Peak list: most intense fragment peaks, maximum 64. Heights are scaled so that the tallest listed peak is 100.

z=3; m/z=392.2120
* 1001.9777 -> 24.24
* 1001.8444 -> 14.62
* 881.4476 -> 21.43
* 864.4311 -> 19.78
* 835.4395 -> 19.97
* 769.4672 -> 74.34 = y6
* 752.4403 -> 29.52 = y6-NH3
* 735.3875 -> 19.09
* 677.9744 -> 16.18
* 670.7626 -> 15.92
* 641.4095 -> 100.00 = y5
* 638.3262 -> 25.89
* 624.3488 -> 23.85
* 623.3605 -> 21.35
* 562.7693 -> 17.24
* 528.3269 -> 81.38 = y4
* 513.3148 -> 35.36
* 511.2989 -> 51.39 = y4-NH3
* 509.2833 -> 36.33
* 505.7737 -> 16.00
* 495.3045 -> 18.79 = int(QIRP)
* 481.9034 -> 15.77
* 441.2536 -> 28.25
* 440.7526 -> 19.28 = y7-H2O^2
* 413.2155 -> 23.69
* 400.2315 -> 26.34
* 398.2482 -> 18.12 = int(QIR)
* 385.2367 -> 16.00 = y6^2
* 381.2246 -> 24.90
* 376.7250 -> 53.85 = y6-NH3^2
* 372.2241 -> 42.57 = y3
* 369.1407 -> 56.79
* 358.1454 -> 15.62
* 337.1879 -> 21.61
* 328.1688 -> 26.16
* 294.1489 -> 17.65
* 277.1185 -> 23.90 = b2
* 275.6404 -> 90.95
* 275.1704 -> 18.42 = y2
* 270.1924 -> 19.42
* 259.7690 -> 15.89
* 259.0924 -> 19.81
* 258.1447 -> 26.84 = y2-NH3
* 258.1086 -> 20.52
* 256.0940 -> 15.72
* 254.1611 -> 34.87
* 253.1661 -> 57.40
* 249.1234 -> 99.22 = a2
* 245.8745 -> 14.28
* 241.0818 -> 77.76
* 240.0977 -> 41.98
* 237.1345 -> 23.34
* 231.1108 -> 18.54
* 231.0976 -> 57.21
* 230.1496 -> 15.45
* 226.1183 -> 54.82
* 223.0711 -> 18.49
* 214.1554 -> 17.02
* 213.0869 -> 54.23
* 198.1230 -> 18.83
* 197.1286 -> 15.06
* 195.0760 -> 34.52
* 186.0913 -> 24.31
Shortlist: {"FEEQIRPQK": 0.99}
Calculated mass: 1173.6142 Da
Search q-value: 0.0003
Source protein: Holliday junction branch migration complex subunit RuvB (ruvB, Q8KC00)
Protein's organism: Chlorobaculum tepidum
Observed mass: 1173.614 Da
Residues whose order the peaks leave open: F1-E2, Q8-K9

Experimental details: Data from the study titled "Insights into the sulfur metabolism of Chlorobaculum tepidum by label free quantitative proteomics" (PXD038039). Sample source (organism): Chlorobaculum tepidum TLS. Digestion enzyme: trypsin. Frag. method: HCD.